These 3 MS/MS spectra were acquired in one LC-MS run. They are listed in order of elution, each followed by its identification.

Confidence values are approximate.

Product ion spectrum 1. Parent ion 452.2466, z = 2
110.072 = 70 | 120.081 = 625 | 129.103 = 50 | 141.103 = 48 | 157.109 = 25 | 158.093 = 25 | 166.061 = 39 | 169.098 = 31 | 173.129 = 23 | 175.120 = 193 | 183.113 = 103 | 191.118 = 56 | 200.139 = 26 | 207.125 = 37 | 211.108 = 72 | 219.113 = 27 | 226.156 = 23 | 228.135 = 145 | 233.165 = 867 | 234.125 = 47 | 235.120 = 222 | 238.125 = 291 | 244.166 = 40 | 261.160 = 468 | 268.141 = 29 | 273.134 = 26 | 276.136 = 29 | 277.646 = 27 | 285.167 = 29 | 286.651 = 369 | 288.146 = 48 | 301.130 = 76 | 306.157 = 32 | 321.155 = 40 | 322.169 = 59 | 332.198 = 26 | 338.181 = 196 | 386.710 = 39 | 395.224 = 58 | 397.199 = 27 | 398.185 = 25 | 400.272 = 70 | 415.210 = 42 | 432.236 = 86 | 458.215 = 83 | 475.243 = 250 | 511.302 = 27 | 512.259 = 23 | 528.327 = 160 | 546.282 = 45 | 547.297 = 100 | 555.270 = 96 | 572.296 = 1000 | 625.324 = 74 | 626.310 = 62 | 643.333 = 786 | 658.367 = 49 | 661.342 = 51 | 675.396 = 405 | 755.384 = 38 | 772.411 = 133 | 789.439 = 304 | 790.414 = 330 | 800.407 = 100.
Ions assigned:
y1	175.120
y2	338.181
y3	475.243
y4	572.296
y4^2	286.651
y5	643.333
y5^2	322.169
b2	261.160
b3	332.198
y1-H2O	157.109
y1-NH3	158.093
y2-NH3	321.155
y3-NH3	458.215
y4-NH3	555.270
y5-NH3	626.310
a2	233.165
int(AP-CO)	141.103
int(AP)	169.098
int(FA-CO)	191.118
int(PH-CO)	207.125
int(FA)	219.113
int(PH)	235.120
int(HY-CO)	273.134
int(HY)	301.130
int(APH)	306.157
int(PHY)	398.185
H immonium	110.072
F immonium	120.081
Proposed peptide: LFAPHYR (99%)
Monoisotopic mass: 902.4763 Da
Precursor mass error: +2.6 ppm
Explained intensity: 65%
Bond coverage: 5 of 6
From protein: 26S proteasome non-ATPase regulatory subunit 6 (PSMD6, Q15008)
Precursor neutral mass: 902.479 Da
Order taken from the database: L1-F2

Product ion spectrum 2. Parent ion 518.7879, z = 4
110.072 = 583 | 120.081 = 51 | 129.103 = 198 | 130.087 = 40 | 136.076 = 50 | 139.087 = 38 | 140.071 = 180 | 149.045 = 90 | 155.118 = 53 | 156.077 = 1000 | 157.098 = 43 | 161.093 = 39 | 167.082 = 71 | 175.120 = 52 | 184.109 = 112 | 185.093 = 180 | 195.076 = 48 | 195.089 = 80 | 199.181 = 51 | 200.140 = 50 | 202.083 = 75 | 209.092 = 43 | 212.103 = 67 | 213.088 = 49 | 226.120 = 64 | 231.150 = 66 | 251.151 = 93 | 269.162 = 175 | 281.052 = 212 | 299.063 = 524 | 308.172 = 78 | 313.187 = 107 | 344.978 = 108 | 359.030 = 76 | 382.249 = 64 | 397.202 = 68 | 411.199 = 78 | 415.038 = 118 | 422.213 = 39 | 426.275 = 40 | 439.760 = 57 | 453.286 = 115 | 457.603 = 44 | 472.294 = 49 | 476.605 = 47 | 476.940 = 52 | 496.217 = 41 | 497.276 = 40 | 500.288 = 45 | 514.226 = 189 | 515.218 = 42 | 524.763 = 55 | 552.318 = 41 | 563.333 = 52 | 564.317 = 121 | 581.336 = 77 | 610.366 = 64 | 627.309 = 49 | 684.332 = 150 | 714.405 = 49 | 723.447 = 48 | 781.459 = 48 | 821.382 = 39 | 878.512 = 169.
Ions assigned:
y1	156.077
y2	269.162
y3	382.249
y4	453.286
y5	581.336
y7	781.459
y8	878.512
y8^2	439.760
y12^3	457.603
y13^2	714.405
y13^3	476.605
y15^3	552.318
y2-H2O	251.151
y5-NH3	564.317
b2-H2O	212.103
b2-NH3	213.088
b5-H2O	514.226
b5-NH3	515.218
b6-H2O	627.309
b7-H2O	684.332
b8-H2O^2	411.199
b10-H2O^2	524.763
int(PS-CO)	157.098
int(PS-H2O)	167.082
int(PS)	185.093
int(GH)	195.089
int(SN)	202.083
int(LGH)	308.172
int(KPS)	313.187
int(NLGH)	422.213
int(KPSI)	426.275
int(PSIQA)	497.276
H immonium	110.072
y13^3 M+1	476.940
Proposed peptide: QTTSNLGHLNKPSIQALIH (99%)
Monoisotopic mass: 2071.1174 Da
Precursor mass error: +2.4 ppm
Explained intensity: 61%
Bond coverage: 10 of 18
From protein: 26S proteasome non-ATPase regulatory subunit 14 (PSMD14, O00487)
Precursor neutral mass: 2071.122 Da
Order taken from the database: Q1-S4, N5-L6, H8-K11, S13-I14

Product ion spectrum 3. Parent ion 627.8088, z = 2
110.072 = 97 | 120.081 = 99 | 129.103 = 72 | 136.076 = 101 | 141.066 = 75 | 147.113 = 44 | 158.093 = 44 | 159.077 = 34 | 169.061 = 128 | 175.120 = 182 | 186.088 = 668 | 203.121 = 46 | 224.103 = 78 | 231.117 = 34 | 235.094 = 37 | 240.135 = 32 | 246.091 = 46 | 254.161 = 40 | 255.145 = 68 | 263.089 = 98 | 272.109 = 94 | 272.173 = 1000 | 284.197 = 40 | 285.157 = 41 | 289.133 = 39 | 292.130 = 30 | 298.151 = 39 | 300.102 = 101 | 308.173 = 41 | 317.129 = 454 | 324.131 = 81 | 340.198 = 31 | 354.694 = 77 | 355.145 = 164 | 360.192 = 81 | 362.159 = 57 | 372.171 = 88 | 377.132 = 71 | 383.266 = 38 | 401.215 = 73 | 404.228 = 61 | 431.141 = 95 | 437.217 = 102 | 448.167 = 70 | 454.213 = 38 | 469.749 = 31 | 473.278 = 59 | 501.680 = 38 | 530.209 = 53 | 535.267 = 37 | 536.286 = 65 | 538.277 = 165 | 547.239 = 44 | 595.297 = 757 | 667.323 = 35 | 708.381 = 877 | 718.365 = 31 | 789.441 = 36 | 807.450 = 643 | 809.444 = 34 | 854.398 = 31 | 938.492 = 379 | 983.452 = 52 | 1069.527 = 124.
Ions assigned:
y1	175.120
y2	272.173
y3	401.215
y4	538.277
y5	595.297
y5^2	298.151
y6	708.381
y6^2	354.694
y7	807.450
y7^2	404.228
y8	938.492
y8^2	469.749
y9	1069.527
y9^2	535.267
b2	186.088
b3	317.129
b4	448.167
b5	547.239
b8	854.398
b9	983.452
y2-H2O	254.161
y2-NH3	255.145
y7-H2O	789.441
b2-NH3	169.061
b3-NH3	300.102
b4-NH3	431.141
b5-NH3	530.209
a2	158.093
a3	289.133
int(MV-CO)	203.121
int(MV)	231.117
int(MM-CO)	235.094
int(NM)	246.091
int(MM)	263.089
int(LGH)	308.173
int(GHE)	324.131
int(MMV)	362.159
int(NMM)	377.132
int(LGHE)	437.217
H immonium	110.072
Proposed peptide: ANMMVLGHEPR (99%)
Monoisotopic mass: 1253.6009 Da
Precursor mass error: +1.7 ppm
Explained intensity: 83%
Bond coverage: 9 of 10
From protein: 26S proteasome non-ATPase regulatory subunit 14 (PSMD14, O00487)
Precursor neutral mass: 1253.603 Da
Order taken from the database: A1-N2

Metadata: The origin of the sample is Homo sapiens. Frag. method: HCD.